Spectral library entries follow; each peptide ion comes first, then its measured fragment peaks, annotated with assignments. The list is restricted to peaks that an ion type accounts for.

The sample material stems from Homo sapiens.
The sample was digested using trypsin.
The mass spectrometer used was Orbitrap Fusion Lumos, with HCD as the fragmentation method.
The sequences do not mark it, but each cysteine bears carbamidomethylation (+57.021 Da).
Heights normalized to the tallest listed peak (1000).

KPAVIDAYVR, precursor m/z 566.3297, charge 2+
136.076 = 87 Imm-Y
175.119 = 147 y1
226.155 = 92 b2
268.166 = 96 internal-PAV
396.260 = 55 b4
502.282 = 337 y9++
508.288 = 192 y4
557.324 = 245 p-H2O++
557.817 = 247 p-NH3++
623.315 = 174 y5
736.399 = 332 y6
835.467 = 327 y7
906.504 = 496 y8
1003.557 = 1000 y9
Chance of being right: 99%

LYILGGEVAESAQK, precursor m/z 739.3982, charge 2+
129.102 = 152 y1-H2O
130.086 = 62 y1-NH3
136.075 = 492 Imm-Y
147.113 = 130 y1
228.134 = 61 internal-LGG
249.160 = 314 a2
277.155 = 581 b2
390.239 = 250 b3
433.241 = 104 y4
562.285 = 95 y5
633.320 = 128 y6
732.388 = 113 y7
918.452 = 164 y9
975.473 = 1000 y10
1088.557 = 658 y11
1201.641 = 271 y12
Chance of being right: 98%

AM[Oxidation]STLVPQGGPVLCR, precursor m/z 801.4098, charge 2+
175.119 = 15 y1
219.079 = 23 b2
302.172 = 11 internal-STL
306.111 = 16 b3
389.149 = 31 b4-H2O
407.159 = 13 b4
448.232 = 12 y3
492.252 = 24 y9++
502.232 = 40 b5-H2O
520.242 = 31 b5
555.311 = 20 b6-CH4SO
591.316 = 16 a6
601.301 = 44 b6-H2O
619.312 = 23 b6
758.397 = 30 y7
966.479 = 24 y9-NH3
983.508 = 1000 y9
1082.576 = 133 y10
1195.659 = 51 y11
1296.710 = 23 y12
1383.740 = 49 y13
Chance of being right: 99%

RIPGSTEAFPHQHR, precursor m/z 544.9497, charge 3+
175.118 = 261 y1
270.192 = 71 b2
289.150 = 141 y4++
312.177 = 67 y2
337.676 = 484 y5++
362.191 = 106 b7-H2O++
440.236 = 146 y3
446.729 = 80 y7++
538.945 = 87 p-H2O+++
577.292 = 152 y4
612.342 = 137 b6
674.344 = 1000 y5
741.385 = 355 b7
812.421 = 613 b8
821.410 = 89 y6
892.448 = 104 y7
931.493 = 248 a9
959.487 = 357 b9
Chance of being right: 99%

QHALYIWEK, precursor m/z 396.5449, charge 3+
110.071 = 89 Imm-H
129.102 = 186 y1-H2O
130.086 = 146 y1-NH3
136.075 = 1000 Imm-Y
147.112 = 262 y1
159.091 = 220 Imm-W
209.103 = 55 internal-HA
223.107 = 62 y3-NH3++
248.114 = 111 b2-H2O
249.098 = 326 b2-NH3
258.144 = 269 y2-H2O
266.124 = 208 b2
276.155 = 245 y2
288.134 = 91 internal-WE-CO
300.170 = 117 internal-IW
316.129 = 158 internal-WE
319.151 = 152 b3-H2O
320.135 = 459 b3-NH3
337.161 = 445 b3
432.235 = 295 b4-H2O
433.219 = 323 b4-NH3
445.206 = 58 y3-NH3
450.246 = 322 b4
462.234 = 826 y3
575.318 = 302 y4
585.313 = 125 a5
595.298 = 131 b5-H2O
596.283 = 93 b5-NH3
613.309 = 346 b5
738.379 = 51 y5
Chance of being right: 99%